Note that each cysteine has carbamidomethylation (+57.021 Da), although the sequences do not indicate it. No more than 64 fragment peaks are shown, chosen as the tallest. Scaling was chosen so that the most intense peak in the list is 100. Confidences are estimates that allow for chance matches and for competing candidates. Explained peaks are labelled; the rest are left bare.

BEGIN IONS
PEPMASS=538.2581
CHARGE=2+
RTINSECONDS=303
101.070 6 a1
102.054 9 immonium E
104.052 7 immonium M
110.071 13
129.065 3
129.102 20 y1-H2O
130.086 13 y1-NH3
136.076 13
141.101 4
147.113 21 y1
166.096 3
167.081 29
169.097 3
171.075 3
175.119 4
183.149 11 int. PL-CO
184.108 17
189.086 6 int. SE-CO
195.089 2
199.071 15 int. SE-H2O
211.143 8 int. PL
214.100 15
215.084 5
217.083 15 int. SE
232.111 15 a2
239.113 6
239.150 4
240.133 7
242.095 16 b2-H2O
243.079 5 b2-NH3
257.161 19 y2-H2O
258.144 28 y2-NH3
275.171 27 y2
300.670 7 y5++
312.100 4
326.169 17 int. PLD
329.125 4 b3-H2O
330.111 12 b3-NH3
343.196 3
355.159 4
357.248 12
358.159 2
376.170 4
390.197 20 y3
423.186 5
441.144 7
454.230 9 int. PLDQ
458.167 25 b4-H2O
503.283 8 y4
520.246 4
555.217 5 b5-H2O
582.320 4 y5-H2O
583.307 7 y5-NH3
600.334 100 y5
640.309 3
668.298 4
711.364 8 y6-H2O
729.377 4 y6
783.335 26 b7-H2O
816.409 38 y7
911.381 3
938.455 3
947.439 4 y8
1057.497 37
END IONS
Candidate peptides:
1. QMSEPLDQK (confidence 99%)
Modified residues: none; Error: +0.1 ppm; Cleavages seen: 8 of 8; Order not fixed by the main ion series: none

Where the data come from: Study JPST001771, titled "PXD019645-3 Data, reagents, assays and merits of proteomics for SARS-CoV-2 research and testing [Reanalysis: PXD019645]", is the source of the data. Sample conditions: material: cells. Digestion of the proteins employed trypsin. MS used: Orbitrap Fusion Lumos.